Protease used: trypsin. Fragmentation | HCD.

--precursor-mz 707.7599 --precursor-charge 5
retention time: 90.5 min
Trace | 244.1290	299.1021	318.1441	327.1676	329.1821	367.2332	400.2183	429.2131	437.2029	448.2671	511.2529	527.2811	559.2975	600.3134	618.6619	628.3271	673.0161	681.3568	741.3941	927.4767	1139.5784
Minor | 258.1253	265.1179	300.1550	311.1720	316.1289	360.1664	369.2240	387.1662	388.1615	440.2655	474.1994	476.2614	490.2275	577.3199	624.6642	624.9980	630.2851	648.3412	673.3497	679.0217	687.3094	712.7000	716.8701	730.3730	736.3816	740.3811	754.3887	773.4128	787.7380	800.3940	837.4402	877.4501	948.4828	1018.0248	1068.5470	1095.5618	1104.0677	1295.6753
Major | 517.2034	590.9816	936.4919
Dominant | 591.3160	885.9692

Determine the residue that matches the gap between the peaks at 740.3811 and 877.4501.
The interval measures 137.0690 and matches histidine (H), residue mass 137.0589.

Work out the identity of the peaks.
* 369.22 = y3+ +PPR
* 440.27 = y4+ +A
* 577.32 = y5+ +H
* 740.38 = y6+ +Y
* 877.45 = y7+ +H
* 948.48 = y8+ +A
* 1295.68 = y11+ +PHL
* 648.34 = y11++
* 716.87 = y12++ +H
* 773.41 = y13++ +L
* 837.44 = y15++ +GA
* 885.97 = y16++ +P
* 590.98 = y16+++
* 936.49 = y17++ +T
* 624.66 = y17+++
* 1018.02 = y18++ +Y
* 679.02 = y18+++
* 1068.55 = y19++ +T
* 712.70 = y19+++
* 1104.07 = y20++ +A
* 736.38 = y20+++
* 1139.58 = y21++ +A
* 388.16 = b3+ +[+43.0058]-SAW
* 517.20 = b4+ +E
* 630.29 = b5+ +L
* 687.31 = b6+ +G
* 800.39 = b7+ +I
* 1095.56 = y20-NH3++
* 360.17 = a3+
* 244.13 = TAA internal
* 258.13 = AW internal
* 265.12 = TY internal
* 300.16 = ELG internal
* 316.13 = WE internal
* 327.17 = TPGA internal
* 329.18 = AGVT internal
* 387.17 = AWE internal
* 429.21 = WEL internal
* 437.20 = ATYT internal
* 476.26 = PGALH internal
* 591.32 = y16+++ isotope
* 625.00 = y17+++ isotope

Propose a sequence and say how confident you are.
1. [+43.0058]-SAWELGIEAGVTAATYTPGALHPHLAHYHAPPR | confident, 99%

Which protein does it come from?
E3 ubiquitin-protein ligase Arkadia (RNF111, Q6ZNA4), residues 806 to 838.

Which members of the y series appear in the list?
y3, y4, y5, y6, y7, y8, y11, y12, y13, y15, y16, y17, y18, y19, y20 and y21.